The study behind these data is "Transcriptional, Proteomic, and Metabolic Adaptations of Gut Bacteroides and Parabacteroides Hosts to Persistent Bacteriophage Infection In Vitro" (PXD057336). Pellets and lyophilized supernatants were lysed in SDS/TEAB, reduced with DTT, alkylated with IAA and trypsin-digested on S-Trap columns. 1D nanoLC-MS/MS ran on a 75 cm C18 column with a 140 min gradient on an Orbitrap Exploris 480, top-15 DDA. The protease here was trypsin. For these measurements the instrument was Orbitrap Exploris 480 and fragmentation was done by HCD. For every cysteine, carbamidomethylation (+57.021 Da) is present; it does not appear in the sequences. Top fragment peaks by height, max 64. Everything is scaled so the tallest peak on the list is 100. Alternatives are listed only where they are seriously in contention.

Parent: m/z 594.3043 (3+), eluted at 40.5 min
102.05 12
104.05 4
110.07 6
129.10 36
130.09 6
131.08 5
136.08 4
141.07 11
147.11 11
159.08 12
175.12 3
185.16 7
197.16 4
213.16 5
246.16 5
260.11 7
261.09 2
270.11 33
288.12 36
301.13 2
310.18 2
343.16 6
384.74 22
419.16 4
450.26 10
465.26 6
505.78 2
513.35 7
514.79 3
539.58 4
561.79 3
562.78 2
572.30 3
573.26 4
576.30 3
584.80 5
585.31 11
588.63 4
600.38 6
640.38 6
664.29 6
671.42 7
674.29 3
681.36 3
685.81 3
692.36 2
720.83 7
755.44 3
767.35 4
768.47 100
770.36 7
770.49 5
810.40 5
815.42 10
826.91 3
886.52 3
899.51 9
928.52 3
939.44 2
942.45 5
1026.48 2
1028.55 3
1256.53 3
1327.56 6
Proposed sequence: KIVIADDSEEDQKYK, probability 0.90
PTMs: none
Calculated mass: 1779.8891 Da
Error: +1.1 ppm
Cleavages seen: 11 of 14
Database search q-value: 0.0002
Observed mass: 1779.891 Da
Residues whose order the peaks leave open: D11-K13
Identified fragments:
102.05 12 Imm-E
104.05 4 ?
110.07 6 ?
129.10 36 y1-H2O
130.09 6 y1-NH3
131.08 5 ?
136.08 4 Imm-Y
141.07 11 ?
147.11 11 y1
159.08 12 ?
175.12 3 ?
185.16 7 ?
197.16 4 ?
213.16 5 ?
246.16 5 ?
260.11 7 ?
261.09 2 ?
270.11 33 ?
288.12 36 ?
301.13 2 ?
310.18 2 y2
343.16 6 ?
384.74 22 ?
419.16 4 ?
450.26 10 ?
465.26 6 ?
505.78 2 ?
513.35 7 ?
514.79 3 ?
539.58 4 ?
561.79 3 ?
562.78 2 ?
572.30 3 ?
573.26 4 ?
576.30 3 ?
584.80 5 ?
585.31 11 ?
588.63 4 prec-NH3^3+
600.38 6 ?
640.38 6 ?
664.29 6 y11^2+
671.42 7 ?
674.29 3 ?
681.36 3 y5
685.81 3 ?
692.36 2 ?
720.83 7 y12^2+
755.44 3 b7
767.35 4 ?
768.47 100 ?
770.36 7 y13^2+
770.49 5 ?
810.40 5 y6
815.42 10 ?
826.91 3 y14^2+
886.52 3 ?
899.51 9 ?
928.52 3 ?
939.44 2 y7
942.45 5 ?
1026.48 2 y8
1028.55 3 ?
1256.53 3 y10
1327.56 6 y11
Another precursor seems to contribute: GTEMPASPIRK/2 at m/z 593.82, with 159.08 = b2 | 288.12 = b3 | 419.16 = b4 | 513.35 = y4 | 600.38 = y5 | 671.42 = y6 | 768.47 = y7 | 899.51 = y8 | 1028.55 = y9